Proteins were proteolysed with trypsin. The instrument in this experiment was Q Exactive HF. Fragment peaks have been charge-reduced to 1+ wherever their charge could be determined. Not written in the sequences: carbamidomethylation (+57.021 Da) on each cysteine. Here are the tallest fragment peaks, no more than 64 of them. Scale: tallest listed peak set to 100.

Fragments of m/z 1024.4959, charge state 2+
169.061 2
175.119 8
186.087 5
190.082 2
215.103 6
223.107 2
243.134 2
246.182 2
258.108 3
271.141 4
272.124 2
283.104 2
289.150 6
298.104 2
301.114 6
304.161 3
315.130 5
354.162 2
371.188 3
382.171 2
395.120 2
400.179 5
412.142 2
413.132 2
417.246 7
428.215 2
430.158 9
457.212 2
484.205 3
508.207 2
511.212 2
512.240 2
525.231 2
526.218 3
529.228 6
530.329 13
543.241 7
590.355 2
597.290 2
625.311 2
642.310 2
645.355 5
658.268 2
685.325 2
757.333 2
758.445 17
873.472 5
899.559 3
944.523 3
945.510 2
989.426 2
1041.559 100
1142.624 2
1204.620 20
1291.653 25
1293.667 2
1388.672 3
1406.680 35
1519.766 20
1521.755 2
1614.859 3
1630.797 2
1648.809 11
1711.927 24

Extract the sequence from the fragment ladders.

The 2+ precursor ion, m/z 1024.4959, has neutral mass 2046.977 Da.

Reading from the C-terminal end, the y series starts at water plus a proton (19.018):
y1 175.119: +156.101 = R
y2 304.161: +129.042 = E
y3 417.246: +113.085 = L/I
y4 530.329: +113.083 = L/I
y5 645.355: +115.026 = D
y6 758.445: +113.090 = L/I
y7 873.472: +115.027 = D
y9 1041.559: +168.087 = a gap that could be A + P
y10 1204.620: +163.061 = Y
y11 1291.653: +87.033 = S
y12 1406.680: +115.027 = D
y13 1519.766: +113.086 = L/I
y14 1648.809: +129.043 = E
MH+ - last y ion: 399.18 = a stretch of undetermined residues

b ions read from the N-terminal end; the starting point is a proton (1.007):
b2 215.103: +214.096 = a gap that could be D + V
b3 272.124: +57.021 = G
b4 400.179: +128.055 = Q
b5 529.228: +129.049 = E
b6 642.310: +113.082 = L/I
b7 757.333: +115.023 = D

So far the sequence reads <gap 214.096>GQELDSY<gap 168.087>DLDLLER, with masses in place of the unread parts. L = Leu or Ile.

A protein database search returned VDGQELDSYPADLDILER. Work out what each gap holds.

VD weighs 214.095, for the gap of 214.096.
PA weighs 168.090, for the gap of 168.087.
The whole peptide comes to 2046.975 Da, against 2046.977 measured.

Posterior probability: 0.99
Ion assignments: [(1041.559, "y9"), (1406.680, "y12"), (1291.653, "y11"), (1519.766, "y13"), (1204.620, "y10"), (758.445, "y6"), (530.329, "y4"), (1648.809, "y14"), (430.158, "internal DGQE"), (175.119, "y1"), (417.246, "y3"), (301.114, "internal DGQ"), (215.103, "b2"), (529.228, "b5"), (315.130, "internal GQE"), (873.472, "y7"), (186.087, "internal GQ"), (400.179, "b4"), (645.355, "y5"), (304.161, "y2"), (258.108, "internal QE"), (1388.672, "y12-18"), (1630.797, "y14-18"), (511.212, "b5-18"), (757.333, "b7"), (642.310, "b6"), (382.171, "b4-18"), (989.426, "b9-18"), (428.215, "internal GQEL"), (272.124, "b3"), (243.134, "internal EL")]